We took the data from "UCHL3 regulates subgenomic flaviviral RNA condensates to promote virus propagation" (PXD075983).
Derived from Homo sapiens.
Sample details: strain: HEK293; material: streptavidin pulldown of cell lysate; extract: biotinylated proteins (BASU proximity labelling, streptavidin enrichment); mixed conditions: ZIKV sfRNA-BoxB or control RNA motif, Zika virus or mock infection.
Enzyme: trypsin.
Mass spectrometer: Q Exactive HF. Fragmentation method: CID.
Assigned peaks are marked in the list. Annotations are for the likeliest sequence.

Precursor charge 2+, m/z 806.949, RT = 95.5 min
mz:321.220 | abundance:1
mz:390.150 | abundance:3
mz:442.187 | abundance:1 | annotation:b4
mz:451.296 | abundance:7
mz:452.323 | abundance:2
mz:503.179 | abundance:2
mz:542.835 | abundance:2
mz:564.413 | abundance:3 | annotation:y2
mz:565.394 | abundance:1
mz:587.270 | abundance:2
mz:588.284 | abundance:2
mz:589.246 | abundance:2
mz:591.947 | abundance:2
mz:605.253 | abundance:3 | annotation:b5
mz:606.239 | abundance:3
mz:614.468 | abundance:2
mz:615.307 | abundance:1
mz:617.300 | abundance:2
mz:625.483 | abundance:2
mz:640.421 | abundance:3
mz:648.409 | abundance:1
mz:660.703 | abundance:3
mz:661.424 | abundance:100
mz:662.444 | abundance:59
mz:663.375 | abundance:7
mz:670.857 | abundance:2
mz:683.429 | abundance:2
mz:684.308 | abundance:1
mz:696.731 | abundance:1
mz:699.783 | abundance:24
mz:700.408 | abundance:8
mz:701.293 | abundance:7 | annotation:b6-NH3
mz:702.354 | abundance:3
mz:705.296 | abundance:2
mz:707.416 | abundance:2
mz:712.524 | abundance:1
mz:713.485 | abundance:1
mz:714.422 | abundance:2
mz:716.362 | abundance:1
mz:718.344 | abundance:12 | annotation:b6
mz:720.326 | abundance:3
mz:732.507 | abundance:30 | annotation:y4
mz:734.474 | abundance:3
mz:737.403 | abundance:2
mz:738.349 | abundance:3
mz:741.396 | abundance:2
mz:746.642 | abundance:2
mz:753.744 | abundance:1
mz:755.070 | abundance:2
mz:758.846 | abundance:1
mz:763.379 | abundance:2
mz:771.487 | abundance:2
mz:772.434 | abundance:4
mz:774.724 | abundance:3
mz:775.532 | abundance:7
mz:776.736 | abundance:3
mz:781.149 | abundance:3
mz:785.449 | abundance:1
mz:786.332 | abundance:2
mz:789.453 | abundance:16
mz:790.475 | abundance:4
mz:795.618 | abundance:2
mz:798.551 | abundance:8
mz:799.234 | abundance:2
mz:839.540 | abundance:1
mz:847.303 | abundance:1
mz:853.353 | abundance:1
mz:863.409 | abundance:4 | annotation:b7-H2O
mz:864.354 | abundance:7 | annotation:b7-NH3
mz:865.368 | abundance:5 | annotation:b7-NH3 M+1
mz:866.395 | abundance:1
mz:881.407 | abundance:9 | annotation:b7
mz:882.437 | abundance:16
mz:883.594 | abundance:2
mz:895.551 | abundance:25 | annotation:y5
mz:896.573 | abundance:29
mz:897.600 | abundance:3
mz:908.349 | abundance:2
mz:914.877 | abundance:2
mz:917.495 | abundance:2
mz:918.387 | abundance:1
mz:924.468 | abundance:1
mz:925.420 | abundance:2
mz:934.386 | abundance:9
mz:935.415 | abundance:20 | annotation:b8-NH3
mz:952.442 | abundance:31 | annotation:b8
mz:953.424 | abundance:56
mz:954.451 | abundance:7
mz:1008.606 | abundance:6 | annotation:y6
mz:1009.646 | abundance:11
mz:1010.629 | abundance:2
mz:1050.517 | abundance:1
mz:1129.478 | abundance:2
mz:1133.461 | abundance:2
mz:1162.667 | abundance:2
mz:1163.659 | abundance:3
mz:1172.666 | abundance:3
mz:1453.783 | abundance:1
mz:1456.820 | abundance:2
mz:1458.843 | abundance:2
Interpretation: TNPEYIYAPLK[+304.2071], probability 0.99
PTMs: a TMTpro tag on K11
Formula: C70[13C]7H118N14[15N]2O21
Theoretical neutral mass: 1611.8833 Da
Explained intensity: 24%
Protein match: NF-kappa-B-repressing factor (NKRF, O15226)
Taxon: Homo sapiens
Observed mass: 1611.883 Da